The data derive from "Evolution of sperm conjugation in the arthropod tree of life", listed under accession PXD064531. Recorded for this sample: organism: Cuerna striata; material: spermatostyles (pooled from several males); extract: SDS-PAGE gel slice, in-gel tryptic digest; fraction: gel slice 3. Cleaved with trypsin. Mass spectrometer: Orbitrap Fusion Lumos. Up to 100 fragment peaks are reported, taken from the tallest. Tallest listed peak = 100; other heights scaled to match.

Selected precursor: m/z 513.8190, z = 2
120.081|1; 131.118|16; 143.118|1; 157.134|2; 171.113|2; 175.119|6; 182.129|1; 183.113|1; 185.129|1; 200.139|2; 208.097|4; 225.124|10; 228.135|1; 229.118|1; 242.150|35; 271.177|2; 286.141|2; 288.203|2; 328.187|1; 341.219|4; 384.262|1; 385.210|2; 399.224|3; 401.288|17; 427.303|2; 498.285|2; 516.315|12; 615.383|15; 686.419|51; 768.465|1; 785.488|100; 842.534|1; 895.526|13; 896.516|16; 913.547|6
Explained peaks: [(175.119, "y1 +R"), (288.203, "y2 +L"), (401.288, "y3 +L"), (516.315, "y4 +D"), (615.383, "y5 +V"), (686.419, "y6 +A"), (785.488, "y7 +V"), (913.547, "y8 +Q"), (242.150, "b2 +LQ"), (341.219, "b3 +V"), (271.177, "y2-NH3"), (384.262, "y3-NH3"), (768.465, "y7-NH3"), (896.516, "y8-NH3"), (225.124, "b2-NH3"), (143.118, "internal VA-CO"), (171.113, "internal VA"), (200.139, "internal QV-CO"), (228.135, "internal QV"), (229.118, "internal DL"), (286.141, "internal AVD"), (328.187, "internal VDL"), (385.210, "internal VAVD"), (399.224, "internal AVDL")]
Leading candidate: LQVAVDLLR 99%
Modified residues: none
Formula: C46H83N13O13
Bond coverage: 8 of 8
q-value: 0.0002
Observed mass: 1025.623 Da
Order not shown by the fragments: none